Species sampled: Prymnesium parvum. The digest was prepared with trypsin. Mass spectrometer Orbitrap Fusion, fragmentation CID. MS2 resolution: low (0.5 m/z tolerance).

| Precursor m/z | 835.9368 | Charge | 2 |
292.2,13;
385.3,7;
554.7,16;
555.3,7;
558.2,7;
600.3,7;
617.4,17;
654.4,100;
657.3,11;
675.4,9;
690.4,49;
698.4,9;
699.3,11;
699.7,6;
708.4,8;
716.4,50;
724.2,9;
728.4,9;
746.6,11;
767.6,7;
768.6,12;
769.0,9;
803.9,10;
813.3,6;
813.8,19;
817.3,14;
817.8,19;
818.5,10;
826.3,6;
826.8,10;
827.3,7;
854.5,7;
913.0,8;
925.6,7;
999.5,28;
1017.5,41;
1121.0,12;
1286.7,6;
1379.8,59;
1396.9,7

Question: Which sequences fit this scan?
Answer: YQPIDEASIPTAPLR
Estimated probability: 99%

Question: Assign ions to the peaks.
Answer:
- 292.2: b2
- 385.3: y3
- 600.3: b5-17
- 617.4: b5
- 654.4: y6
- 690.4: y13^2
- 728.4: b6-18
- 746.6: b6
- 767.6: y7
- 817.3: b7
- 826.8: parent-18^2
- 854.5: y8
- 925.6: y9
- 999.5: b9-18
- 1017.5: b9
- 1286.7: b12
- 1379.8: y13

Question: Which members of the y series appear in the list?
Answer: y3, y6, y7, y8, y9 and y13.